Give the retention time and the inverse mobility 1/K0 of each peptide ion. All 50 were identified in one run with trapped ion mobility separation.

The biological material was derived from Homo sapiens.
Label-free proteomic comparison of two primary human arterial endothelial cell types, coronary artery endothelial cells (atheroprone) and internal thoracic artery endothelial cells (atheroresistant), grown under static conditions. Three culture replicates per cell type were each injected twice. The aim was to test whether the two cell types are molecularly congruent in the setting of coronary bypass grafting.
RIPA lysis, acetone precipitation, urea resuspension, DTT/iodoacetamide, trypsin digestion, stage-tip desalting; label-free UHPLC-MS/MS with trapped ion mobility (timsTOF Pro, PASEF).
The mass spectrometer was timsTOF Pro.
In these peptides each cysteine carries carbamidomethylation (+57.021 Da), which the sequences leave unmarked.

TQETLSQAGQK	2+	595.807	8.0	0.933
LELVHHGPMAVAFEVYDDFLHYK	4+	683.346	43.3	0.975
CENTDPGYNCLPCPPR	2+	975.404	19.8	1.152
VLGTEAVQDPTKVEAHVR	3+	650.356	17.7	0.977
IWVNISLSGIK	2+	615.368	34.1	0.935
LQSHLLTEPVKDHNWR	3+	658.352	16.8	0.950
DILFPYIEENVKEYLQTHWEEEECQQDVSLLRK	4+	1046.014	46.4	1.197
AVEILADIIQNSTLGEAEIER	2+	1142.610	43.4	1.265
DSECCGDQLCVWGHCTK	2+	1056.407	19.8	1.162
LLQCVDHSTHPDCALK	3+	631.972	13.7	0.926
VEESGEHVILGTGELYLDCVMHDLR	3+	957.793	42.2	1.195
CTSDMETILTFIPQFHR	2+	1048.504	41.8	1.237
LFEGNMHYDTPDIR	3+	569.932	22.7	0.867
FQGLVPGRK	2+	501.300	12.9	0.870
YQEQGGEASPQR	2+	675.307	7.4	0.938
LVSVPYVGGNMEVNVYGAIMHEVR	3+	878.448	40.8	1.113
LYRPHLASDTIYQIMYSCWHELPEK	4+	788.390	37.5	1.095
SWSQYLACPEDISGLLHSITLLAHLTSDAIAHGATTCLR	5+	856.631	47.2	1.073
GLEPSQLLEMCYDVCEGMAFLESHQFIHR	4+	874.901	46.8	1.047
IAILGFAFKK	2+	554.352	30.9	0.950
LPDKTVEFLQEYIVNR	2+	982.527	36.1	1.193
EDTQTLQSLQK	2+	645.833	13.6	0.968
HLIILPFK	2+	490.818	28.5	0.904
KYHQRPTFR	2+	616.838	6.7	0.928
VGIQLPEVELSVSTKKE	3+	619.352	30.1	0.901
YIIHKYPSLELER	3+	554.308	20.7	0.881
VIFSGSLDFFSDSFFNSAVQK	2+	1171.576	46.1	1.270
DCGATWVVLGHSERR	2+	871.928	19.9	1.156
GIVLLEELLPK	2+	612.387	42.9	0.982
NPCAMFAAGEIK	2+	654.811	23.1	0.965
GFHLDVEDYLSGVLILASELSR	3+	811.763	47.4	1.106
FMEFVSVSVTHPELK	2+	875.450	30.1	1.184
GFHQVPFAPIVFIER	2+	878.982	37.2	1.123
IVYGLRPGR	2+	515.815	13.5	0.898
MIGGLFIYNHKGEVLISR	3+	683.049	29.3	0.964
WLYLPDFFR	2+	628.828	43.9	0.937
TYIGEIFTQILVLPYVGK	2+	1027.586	47.2	1.235
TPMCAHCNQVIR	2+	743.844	10.6	1.029
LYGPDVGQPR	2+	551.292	14.8	0.895
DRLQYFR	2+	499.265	14.9	0.855
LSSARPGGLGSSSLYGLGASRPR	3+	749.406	20.4	1.041
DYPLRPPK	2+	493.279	13.9	0.862
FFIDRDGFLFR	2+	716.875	35.2	1.025
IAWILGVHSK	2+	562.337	25.3	0.940
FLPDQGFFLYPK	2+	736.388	36.2	1.055
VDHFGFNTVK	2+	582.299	17.0	0.929
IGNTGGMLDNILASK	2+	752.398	30.6	1.048
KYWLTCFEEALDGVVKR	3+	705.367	39.9	0.959
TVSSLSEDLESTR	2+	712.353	19.9	1.012
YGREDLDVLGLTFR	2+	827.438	33.4	1.087